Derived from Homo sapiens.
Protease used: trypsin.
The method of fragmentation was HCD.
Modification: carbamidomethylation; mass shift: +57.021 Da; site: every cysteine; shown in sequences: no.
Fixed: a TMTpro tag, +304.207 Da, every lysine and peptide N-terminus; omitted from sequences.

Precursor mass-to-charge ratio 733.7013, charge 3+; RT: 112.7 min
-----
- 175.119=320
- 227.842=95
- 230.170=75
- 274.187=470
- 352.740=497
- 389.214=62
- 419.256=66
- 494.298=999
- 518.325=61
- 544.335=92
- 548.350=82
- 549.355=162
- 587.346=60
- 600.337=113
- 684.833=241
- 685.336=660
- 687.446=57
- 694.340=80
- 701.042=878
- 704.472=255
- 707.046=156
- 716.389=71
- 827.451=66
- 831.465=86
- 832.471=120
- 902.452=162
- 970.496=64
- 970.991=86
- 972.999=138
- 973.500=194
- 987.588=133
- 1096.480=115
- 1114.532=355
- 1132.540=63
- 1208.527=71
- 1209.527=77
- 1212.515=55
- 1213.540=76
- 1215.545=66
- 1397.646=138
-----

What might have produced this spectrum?
GGVS(+79.97)EGEPDPADPKR (firm, 99%)

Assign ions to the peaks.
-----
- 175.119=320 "y1"
- 227.842=95 "unknown"
- 230.170=75 "unknown"
- 274.187=470 "unknown"
- 352.740=497 "y3^2+"
- 389.214=62 "unknown"
- 419.256=66 "b2"
- 494.298=999 "y6^2+"
- 518.325=61 "b3"
- 544.335=92 "unknown"
- 548.350=82 "unknown"
- 549.355=162 "unknown"
- 587.346=60 "b4-H3PO4"
- 600.337=113 "y8^2+"
- 684.833=241 "unknown"
- 685.336=660 "unknown"
- 687.446=57 "y3-NH3"
- 694.340=80 "unknown"
- 701.042=878 "precursor-H3PO4^3+"
- 704.472=255 "y3"
- 707.046=156 "unknown"
- 716.389=71 "b5-H3PO4"
- 827.451=66 "unknown"
- 831.465=86 "unknown"
- 832.471=120 "unknown"
- 902.452=162 "b7-H3PO4"
- 970.496=64 "unknown"
- 970.991=86 "unknown"
- 972.999=138 "unknown"
- 973.500=194 "unknown"
- 987.588=133 "y6"
- 1096.480=115 "unknown"
- 1114.532=355 "b9-H3PO4"
- 1132.540=63 "unknown"
- 1208.527=71 "unknown"
- 1209.527=77 "unknown"
- 1212.515=55 "b9"
- 1213.540=76 "unknown"
- 1215.545=66 "unknown"
- 1397.646=138 "b12-H3PO4"
-----

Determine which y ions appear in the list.
y1, y3, y6 and y8.

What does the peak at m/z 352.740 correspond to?
Peak m/z 352.740 -> y3^2+: the last 3 residues (PKR), charge 2+.

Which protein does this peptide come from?
REST corepressor 2 (RCOR2, Q8IZ40), residues 210 to 224.